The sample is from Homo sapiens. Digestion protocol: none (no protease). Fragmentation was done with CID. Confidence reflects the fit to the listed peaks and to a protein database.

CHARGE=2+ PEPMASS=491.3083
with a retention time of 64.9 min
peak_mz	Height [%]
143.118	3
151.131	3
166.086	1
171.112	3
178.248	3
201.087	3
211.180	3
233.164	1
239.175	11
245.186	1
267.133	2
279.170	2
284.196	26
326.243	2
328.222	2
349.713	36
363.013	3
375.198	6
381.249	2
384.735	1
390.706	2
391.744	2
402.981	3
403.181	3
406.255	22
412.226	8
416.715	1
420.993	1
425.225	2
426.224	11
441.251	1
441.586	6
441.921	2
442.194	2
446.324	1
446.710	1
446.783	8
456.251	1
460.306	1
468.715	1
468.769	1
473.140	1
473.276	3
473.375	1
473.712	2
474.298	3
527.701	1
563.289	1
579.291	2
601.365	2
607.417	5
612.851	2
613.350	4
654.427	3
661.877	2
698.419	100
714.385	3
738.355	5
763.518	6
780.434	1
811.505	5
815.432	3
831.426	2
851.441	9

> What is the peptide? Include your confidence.
- GLLPLLREA | 99%

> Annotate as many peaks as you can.
143.118  a2
171.112  b2
201.087  y2-H2O
284.196  b3
349.713  y6++
375.198  y3
381.249  b4
406.255  y7++
446.783  b8++
601.365  y5
607.417  b6
698.419  y6
763.518  b7
811.505  y7

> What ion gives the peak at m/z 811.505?
The signal at m/z 811.505 is annotated y7: the last 7 residues (LPLLREA), charge 1+.

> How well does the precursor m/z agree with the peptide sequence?
That is an error of +0.2 ppm, since the calculated m/z is 491.3082.

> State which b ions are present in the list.
b2, b3, b4, b6, b7 and b8.

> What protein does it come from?
Stabilin-1 (STAB1, Q9NY15), residues 1748 to 1756.